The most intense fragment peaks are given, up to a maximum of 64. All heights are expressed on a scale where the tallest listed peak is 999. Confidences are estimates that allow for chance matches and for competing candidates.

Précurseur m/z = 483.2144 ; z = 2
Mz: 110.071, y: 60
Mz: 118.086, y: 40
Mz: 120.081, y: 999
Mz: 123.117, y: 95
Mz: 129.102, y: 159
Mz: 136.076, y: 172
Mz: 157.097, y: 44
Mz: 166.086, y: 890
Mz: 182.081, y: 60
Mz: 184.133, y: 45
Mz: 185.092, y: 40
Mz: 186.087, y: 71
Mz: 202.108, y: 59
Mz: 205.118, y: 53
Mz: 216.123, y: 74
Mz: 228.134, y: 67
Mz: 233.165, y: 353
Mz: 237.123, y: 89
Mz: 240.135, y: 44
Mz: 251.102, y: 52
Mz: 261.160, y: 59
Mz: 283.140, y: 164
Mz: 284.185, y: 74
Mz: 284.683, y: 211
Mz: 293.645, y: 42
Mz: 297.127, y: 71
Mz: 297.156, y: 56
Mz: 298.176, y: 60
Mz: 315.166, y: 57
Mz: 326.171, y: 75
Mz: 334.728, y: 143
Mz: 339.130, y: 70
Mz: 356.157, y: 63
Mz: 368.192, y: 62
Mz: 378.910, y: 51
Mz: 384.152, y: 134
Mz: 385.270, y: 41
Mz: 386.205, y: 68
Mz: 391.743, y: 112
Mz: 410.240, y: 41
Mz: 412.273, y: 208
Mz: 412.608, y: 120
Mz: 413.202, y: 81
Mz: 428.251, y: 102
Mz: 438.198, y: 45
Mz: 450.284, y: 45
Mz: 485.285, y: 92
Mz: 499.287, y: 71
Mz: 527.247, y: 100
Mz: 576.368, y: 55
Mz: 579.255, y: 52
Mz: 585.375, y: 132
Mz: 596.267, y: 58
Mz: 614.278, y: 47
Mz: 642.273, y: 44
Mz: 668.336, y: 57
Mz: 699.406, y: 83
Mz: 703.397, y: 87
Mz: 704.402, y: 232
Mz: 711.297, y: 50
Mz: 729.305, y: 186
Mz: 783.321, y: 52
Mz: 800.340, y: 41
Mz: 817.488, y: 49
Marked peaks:
| m/z | ion |
|---|---|
| 166.086 | y1 |
| 237.123 | y2 |
| 185.092 | b2 |
| 298.176 | b3 |
| 413.202 | b4 |
| 527.247 | b5 |
| 614.278 | b6 |
| 729.305 | b7 |
| 800.340 | b8 |
| 596.267 | b6-H2O |
| 711.297 | b7-H2O |
| 783.321 | b8-NH3 |
| 157.097 | a2 |
| 326.171 | PLD internal |
| 642.273 | PLDNSD internal |
| 120.081 | imm. F |
Top hit: SPLDNSDAF (confidence 99%)
Mods: none | Monoisotopic mass: 964.4138 Da | Matched intensity: 40% | Backbone bonds with an ion: 7 of 8 | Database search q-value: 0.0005 | From protein: C3a anaphylatoxin chemotactic receptor (C3AR1, Q16581) | Residues the ladder does not order: S1-P2

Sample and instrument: The sample was obtained from Homo sapiens. These are peptides measured without any protease digest. For these measurements the instrument was Orbitrap Fusion Lumos and fragmentation was done by HCD.